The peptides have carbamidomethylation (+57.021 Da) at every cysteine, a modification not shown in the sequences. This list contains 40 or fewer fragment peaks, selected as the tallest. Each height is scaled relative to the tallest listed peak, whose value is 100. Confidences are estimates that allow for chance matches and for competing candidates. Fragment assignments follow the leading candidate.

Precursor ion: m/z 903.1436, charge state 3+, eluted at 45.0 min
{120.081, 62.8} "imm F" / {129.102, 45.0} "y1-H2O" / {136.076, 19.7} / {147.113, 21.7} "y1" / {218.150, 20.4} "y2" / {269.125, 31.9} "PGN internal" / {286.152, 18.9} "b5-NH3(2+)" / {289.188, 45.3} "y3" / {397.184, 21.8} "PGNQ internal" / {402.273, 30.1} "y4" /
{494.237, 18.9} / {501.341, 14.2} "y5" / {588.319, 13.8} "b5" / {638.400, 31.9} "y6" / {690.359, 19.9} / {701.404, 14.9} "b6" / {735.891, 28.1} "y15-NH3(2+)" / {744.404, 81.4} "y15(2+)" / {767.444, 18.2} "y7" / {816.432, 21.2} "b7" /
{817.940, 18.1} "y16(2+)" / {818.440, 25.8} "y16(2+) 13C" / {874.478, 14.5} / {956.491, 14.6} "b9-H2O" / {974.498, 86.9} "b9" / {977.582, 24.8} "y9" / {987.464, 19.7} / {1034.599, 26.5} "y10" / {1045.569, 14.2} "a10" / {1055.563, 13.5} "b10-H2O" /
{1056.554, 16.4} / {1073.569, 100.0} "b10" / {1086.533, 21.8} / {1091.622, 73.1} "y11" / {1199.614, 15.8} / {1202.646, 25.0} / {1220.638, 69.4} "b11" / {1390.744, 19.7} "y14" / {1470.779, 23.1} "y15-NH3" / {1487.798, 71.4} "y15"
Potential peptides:
  KMSQLLDSAVFPGNQGGPLEHVIAAK - very high
Mods: none
Elemental formula: C120H195N33O36S
Monoisotopic mass: 2706.4163 Da
Cleavages seen: 17 of 25
From protein: Serine hydroxymethyltransferase (glyA, A0A2G8I1R4)
Taxon: Prevotella intermedia
Measured neutral mass: 2706.409 Da
Residues the ladder does not order: K1-L5, S8-A9, G13-Q15, P18-L19

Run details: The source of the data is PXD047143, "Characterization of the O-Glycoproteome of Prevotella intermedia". The sample was sourced from Prevotella intermedia ATCC 25611 = DSM 20706. The sample: strain: ATCC 25611. The enzyme used for digestion was trypsin. Spectra were acquired on Orbitrap Fusion Lumos.